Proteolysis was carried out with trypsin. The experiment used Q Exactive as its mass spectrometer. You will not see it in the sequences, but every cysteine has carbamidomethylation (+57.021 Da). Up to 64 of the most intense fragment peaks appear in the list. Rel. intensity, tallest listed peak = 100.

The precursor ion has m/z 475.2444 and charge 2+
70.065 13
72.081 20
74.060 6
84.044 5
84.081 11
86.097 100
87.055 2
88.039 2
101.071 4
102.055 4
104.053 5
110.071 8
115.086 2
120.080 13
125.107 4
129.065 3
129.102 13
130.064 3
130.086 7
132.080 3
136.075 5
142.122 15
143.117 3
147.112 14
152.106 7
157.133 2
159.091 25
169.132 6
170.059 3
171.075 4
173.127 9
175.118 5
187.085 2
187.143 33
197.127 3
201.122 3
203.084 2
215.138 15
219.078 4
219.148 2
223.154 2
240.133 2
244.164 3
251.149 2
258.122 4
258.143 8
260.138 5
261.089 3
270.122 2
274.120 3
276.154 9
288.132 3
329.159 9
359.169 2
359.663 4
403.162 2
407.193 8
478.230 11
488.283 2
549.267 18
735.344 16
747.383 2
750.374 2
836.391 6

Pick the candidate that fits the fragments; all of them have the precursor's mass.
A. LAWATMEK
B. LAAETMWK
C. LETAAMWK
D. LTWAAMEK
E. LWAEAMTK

D

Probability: 0.99
Fragment ions:
74.060 Imm-T
84.044 Imm-E-H2O
84.081 Imm-K-NH3
86.097 Imm-L/I
102.055 Imm-E
104.053 Imm-M
129.102 y1-H2O
130.086 y1-NH3
147.112 y1
159.091 Imm-W
187.143 a2
197.127 b2-H2O
203.084 internal AM
215.138 b2
258.122 internal WA
258.143 y2-H2O
260.138 internal TW-CO
261.089 internal ME
270.122 internal TW-H2O
274.120 internal AAM
276.154 y2
288.132 internal TW
329.159 internal WAA
359.169 y6-H2O^2
359.663 y6-NH3^2
403.162 internal AAME
407.193 y3
478.230 y4
549.267 y5
735.344 y6
836.391 y7